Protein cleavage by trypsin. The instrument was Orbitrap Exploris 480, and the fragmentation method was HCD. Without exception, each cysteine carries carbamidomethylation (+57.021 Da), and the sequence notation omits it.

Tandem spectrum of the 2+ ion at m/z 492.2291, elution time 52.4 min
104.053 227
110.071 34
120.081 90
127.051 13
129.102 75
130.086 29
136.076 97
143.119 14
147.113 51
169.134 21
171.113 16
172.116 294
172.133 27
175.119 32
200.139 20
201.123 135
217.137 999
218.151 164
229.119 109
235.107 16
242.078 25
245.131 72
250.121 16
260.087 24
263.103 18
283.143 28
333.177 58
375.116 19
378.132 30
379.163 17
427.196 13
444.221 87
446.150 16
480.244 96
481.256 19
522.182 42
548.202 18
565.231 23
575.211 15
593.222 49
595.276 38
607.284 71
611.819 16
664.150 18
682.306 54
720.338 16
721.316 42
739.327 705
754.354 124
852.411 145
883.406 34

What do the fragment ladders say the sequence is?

With m/z 492.2291 and charge 2+, the precursor has a neutral mass of 982.444 Da.

y ions: C-terminus first, starting mass water plus a proton (19.018):
y1 147.113: +128.095 = K
y2 218.151: +71.038 = A
y3 333.177: +115.026 = D
y4 480.244: +147.067 = F
y5 595.276: +115.032 = D
y6 682.306: +87.030 = S
y7 739.327: +57.021 = G
y8 852.411: +113.084 = L/I
The last y ion falls 131.04 short of MH+, which corresponds to M

Result: MIGSDFDAK, 982.443 Da (calculated). The steps do not tell L from I, so the letters chosen there are not shown by the ladders.

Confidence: 99%
Peak identities:
147.113 y1
218.151 y2
333.177 y3
480.244 y4
595.276 y5
682.306 y6
739.327 y7
852.411 y8
245.131 b2
129.102 y1-H2O
130.086 y1-NH3
200.139 y2-H2O
201.123 y2-NH3
721.316 y7-H2O
217.137 a2
143.119 int(IG-CO)
171.113 int(IG)
235.107 int(DF-CO)
242.078 int(GSD-H2O)
260.087 int(GSD)
263.103 int(DF)
378.132 int(DFD)
104.053 imm. M
120.081 imm. F